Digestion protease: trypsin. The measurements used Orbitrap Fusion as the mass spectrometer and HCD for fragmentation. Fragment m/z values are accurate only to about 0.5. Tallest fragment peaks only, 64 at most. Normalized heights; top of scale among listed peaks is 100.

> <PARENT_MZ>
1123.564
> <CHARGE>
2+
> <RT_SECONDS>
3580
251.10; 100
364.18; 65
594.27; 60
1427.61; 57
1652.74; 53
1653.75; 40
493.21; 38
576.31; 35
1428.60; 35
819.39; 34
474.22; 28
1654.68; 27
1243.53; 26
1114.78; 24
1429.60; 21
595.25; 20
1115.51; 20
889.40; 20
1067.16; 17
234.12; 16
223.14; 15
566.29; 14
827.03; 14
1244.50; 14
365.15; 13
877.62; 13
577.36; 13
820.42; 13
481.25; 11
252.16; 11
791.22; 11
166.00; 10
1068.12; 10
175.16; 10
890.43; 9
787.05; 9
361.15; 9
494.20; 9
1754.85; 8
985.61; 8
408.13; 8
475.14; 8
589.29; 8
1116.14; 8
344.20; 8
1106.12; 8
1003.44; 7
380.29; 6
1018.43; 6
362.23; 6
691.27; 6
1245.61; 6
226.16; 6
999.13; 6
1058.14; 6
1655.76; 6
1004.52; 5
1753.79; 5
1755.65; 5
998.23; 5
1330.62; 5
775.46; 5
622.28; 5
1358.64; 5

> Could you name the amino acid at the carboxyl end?
Arginine, i.e. R.

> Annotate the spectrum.
175.16 y1 +R, 361.15 y2 +W, 474.22 y3 +I, 589.29 y4 +D, 775.46 y6 +SV, 889.40 y8 +GG, 1018.43 y9 +E, 1243.53 y11 +PQ, 622.28 y11++, 1330.62 y12 +S, 1427.61 y13 +P, 1652.74 y15 +PQ, 827.03 y15++, 1753.79 y16 +T, 877.62 y16++, 1067.16 y19++ +HLE, 251.10 b2 +LH, 364.18 b3 +L, 493.21 b4 +E, 594.27 b5 +T, 691.27 b6 +P, 819.39 b7 +Q, 1003.44 b9 +PS, 344.20 y2-NH3, 1058.14 y19-H2O++, 576.31 b5-H2O, 1754.85 b17-H2O, 223.14 a2, 566.29 a5, 1114.78 precursor-H2O++, 1115.51 precursor-NH3++, 365.15 b3 isotope, 494.20 b4 isotope, 577.36 b5-H2O isotope, 595.25 b5 isotope, 820.42 b7 isotope, 890.43 y8 isotope, 1004.52 b9 isotope, 1244.50 y11 isotope, 1428.60 y13 isotope, 1653.75 y15 isotope, 1755.65 b17-H2O isotope

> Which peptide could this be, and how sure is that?
1. LHLETPQPSPQEGGSVDIWR (99%)

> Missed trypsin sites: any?
No site was missed.

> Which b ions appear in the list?
b2, b3, b4, b5, b6, b7 and b9.